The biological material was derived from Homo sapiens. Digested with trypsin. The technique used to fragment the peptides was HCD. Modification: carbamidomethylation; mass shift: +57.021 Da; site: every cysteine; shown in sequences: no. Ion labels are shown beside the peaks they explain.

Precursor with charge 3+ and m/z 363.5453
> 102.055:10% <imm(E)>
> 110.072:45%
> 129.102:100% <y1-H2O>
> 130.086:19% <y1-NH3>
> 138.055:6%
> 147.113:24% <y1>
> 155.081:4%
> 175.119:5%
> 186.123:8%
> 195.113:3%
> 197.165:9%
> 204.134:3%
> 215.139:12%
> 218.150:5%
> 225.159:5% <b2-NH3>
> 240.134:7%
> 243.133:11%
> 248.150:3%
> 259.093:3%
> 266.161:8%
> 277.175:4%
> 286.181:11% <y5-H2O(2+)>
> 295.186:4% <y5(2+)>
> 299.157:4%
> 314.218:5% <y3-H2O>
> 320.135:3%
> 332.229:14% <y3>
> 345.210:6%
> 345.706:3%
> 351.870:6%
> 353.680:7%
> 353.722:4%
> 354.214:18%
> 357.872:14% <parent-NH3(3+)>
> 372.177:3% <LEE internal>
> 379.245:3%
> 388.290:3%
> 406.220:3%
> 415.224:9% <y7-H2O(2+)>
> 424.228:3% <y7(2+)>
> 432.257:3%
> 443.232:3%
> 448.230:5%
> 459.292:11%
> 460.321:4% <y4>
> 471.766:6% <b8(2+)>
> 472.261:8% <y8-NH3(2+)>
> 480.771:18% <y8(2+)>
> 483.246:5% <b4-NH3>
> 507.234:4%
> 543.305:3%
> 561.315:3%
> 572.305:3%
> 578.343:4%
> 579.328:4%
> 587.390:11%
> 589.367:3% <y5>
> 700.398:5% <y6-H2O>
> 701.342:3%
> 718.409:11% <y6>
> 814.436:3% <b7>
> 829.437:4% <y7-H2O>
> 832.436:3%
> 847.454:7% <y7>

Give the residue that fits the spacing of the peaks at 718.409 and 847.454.
Observed 129.045, residue mass 129.043, matched to glutamate (E).

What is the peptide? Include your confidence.
KLEEEKGKK, probability 90%

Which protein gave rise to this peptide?
RNA-binding protein 25 (RBM25, P49756), residues 290 to 298.